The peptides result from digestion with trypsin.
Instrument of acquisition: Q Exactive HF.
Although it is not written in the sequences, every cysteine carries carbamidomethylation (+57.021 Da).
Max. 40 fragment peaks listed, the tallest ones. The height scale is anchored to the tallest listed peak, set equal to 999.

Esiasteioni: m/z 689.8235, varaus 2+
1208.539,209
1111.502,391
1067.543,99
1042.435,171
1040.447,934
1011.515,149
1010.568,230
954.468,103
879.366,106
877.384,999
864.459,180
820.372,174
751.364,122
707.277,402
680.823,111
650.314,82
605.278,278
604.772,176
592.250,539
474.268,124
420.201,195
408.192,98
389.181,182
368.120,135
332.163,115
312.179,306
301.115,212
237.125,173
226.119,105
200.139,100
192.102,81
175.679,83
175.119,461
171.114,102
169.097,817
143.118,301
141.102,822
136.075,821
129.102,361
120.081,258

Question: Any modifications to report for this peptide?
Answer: No reportable modification.

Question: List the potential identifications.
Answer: GIPAYGLDGDNMR
Conf.: 99%

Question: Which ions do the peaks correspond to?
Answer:
136.075  imm. Y
141.102  int(PA-CO)
143.118  a2
169.097  int(PA)
171.114  b2
175.119  y1
332.163  int(PAY)
389.181  int(PAYG)
420.201  y3
592.250  y5
604.772  y11^2
680.823  p-H2O^2
707.277  y6
877.384  y8
1040.447  y9
1208.539  y11

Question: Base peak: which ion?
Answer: m/z 877.384 is labelled y8, which refers to the last 8 residues (GLDGDNMR), charge 1+.

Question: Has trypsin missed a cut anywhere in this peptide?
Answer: The peptide contains none.

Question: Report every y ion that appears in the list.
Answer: y1, y3, y5, y6, y8, y9 and y11.